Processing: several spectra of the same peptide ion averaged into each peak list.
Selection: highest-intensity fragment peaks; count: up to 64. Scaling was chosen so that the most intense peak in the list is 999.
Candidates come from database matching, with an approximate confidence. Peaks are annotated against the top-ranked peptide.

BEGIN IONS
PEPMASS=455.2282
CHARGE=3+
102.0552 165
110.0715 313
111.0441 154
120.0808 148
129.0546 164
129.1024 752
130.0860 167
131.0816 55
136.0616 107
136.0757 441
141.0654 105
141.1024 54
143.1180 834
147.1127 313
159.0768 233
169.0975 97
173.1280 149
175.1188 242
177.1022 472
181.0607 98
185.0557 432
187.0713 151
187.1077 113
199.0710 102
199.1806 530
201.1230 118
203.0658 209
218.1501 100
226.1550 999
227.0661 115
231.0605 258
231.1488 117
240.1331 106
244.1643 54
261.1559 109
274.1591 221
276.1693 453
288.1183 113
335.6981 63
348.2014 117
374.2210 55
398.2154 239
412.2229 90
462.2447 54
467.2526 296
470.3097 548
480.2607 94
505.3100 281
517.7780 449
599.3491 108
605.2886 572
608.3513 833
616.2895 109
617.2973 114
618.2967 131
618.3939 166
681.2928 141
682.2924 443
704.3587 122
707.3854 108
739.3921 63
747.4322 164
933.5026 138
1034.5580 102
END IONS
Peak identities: [(147.1127, "y1"), (505.3100, "y4"), (618.3939, "y5"), (747.4322, "y6"), (374.2210, "y6^2+"), (933.5026, "y8"), (467.2526, "y8^2+"), (1034.5580, "y9"), (517.7780, "y9^2+"), (231.0605, "b2"), (129.1024, "y1-18"), (130.0860, "y1-17"), (203.0658, "a2"), (102.0552, "immonium E")]
Peptide matches:
1. DDVTGEELTTRK [0.99]
Mods: none | Theoretical neutral mass: 1362.6627 Da | Matched intensity: 23% | Cleavages seen: 7 of 11 | Protein match: Adenylate kinase (adk, P69441) | Protein's organism: Escherichia coli

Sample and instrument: Species: Escherichia coli. Fragmentation | HCD.